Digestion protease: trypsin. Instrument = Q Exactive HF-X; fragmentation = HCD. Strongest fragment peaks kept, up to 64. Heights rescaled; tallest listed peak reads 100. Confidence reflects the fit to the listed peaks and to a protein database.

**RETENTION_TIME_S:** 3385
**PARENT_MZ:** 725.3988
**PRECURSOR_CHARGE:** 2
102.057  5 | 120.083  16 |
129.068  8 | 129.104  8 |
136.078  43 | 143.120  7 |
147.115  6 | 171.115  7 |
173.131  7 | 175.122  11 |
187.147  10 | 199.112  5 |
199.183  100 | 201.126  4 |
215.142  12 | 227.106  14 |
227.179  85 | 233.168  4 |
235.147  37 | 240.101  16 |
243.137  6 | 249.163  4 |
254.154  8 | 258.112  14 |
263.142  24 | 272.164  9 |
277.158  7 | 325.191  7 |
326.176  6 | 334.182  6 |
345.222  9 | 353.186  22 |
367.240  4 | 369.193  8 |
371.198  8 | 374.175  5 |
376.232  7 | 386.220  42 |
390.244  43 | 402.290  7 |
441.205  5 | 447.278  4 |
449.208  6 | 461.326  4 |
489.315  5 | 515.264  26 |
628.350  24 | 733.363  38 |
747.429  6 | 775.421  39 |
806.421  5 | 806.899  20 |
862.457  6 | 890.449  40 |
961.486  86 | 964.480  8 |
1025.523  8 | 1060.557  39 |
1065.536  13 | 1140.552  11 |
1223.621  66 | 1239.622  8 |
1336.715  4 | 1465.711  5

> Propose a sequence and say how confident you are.
IIYVADFIEPNR
Confidence: 99%
Could also be: nothing close

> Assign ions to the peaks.
102.057: imm E
120.083: imm F
136.078: imm Y
143.120: int. VA-CO
171.115: int. VA
175.122: y1
199.112: int. EP-CO
199.183: a2
215.142: int. IE-CO
227.106: int. EP
227.179: b2
235.147: int. YV-CO
243.137: int. IE
249.163: int. IY-CO
263.142: int. YV
277.158: int. IY
334.182: int. YVA
369.193: y3-NH3
376.232: int. IYV
386.220: y3
390.244: b3
449.208: int. YVAD
489.315: b4
515.264: y4
628.350: y5
775.421: y6
890.449: y7
961.486: y8
1060.557: y9
1223.621: y10
1336.715: y11

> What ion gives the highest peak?
m/z 199.183 corresponds to a2, i.e. the first 2 residues (II), charge 1+, minus CO.

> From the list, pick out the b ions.
b2, b3 and b4.

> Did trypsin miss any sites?
No missed cleavages.

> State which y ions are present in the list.
y1, y3, y4, y5, y6, y7, y8, y9, y10 and y11.